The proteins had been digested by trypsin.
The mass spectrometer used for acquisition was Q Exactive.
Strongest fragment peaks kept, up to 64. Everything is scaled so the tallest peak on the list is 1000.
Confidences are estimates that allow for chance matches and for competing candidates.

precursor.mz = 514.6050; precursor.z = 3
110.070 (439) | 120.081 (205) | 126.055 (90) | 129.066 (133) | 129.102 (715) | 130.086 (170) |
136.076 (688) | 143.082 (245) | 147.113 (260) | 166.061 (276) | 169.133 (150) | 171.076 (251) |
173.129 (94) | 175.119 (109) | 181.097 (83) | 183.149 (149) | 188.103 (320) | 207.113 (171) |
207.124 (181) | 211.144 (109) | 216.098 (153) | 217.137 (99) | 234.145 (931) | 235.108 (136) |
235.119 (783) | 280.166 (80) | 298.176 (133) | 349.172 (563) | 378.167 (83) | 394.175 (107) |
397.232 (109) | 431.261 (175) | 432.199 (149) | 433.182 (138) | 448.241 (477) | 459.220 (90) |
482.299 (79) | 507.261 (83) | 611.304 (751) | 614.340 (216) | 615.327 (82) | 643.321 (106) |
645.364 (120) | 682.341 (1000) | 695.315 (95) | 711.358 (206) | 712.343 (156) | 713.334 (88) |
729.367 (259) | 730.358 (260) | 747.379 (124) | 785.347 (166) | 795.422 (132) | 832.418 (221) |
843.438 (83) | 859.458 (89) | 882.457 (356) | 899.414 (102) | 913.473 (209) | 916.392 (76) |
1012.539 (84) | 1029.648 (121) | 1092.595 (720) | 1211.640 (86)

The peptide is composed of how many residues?
The peptide is 14 residues long.

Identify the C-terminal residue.
Lysine, written K.

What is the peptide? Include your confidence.
NTPHPLSIAYVDSK
Conf.: 99%

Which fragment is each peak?
110.070 immonium H; 129.102 y1-H2O; 130.086 y1-NH3; 136.076 immonium Y; 147.113 y1; 183.149 int. PL-CO; 188.103 a2; 207.113 int. AY-CO; 207.124 int. PH-CO; 211.144 int. PL; 216.098 b2; 234.145 y2; 235.108 int. AY; 235.119 int. PH; 280.166 int. PLS-H2O; 298.176 int. PLS; 349.172 y3; 378.167 int. YVD; 432.199 b4-H2O; 433.182 b4-NH3; 448.241 y4; 482.299 int. PLSIA; 611.304 y5; 615.327 y11++; 643.321 b6-NH3; 645.364 int. PLSIAY; 682.341 y6; 729.367 b7-H2O; 730.358 b7-NH3; 747.379 b7; 795.422 y7; 843.438 b8-NH3; 882.457 y8; 1092.595 y10; 1211.640 y11-H2O
Probably co-isolated: LMDYIC(cam)SK [z=2] - 394.175 y3; 507.261 y4; 785.347 y6; 916.392 y7